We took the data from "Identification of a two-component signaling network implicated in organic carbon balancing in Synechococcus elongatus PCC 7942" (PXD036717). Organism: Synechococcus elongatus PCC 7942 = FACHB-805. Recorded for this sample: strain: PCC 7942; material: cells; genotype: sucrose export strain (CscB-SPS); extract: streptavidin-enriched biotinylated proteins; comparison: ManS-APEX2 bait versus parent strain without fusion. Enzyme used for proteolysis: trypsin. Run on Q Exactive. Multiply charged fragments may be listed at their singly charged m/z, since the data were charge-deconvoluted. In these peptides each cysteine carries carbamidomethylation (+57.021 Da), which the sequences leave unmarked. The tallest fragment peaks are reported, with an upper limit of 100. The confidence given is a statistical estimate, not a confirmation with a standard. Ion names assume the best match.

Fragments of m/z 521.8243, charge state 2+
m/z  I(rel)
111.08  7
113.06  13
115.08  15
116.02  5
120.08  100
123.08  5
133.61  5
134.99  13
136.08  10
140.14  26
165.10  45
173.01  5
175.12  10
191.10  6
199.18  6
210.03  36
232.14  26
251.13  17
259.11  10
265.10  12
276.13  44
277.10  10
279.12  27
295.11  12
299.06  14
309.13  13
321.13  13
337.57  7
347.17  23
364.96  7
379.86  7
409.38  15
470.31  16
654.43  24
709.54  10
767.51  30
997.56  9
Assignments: 175.12 y1 +R | 470.31 y4 +PVV | 654.43 y6 +LA | 767.51 y7 +I | 276.13 b2 +FQ | 259.11 b2-17 | 120.08 immonium F
What it could be: {"FQILAPVVR": "good"}
Elemental formula: C50H83N13O11
Theoretical neutral mass: 1041.6335 Da
Mass error: +0.5 ppm
Share of listed intensity explained: 36%
Bonds covered: 4 of 8
Residues whose order the peaks leave open: F1-Q2, L4-A5, P6-V8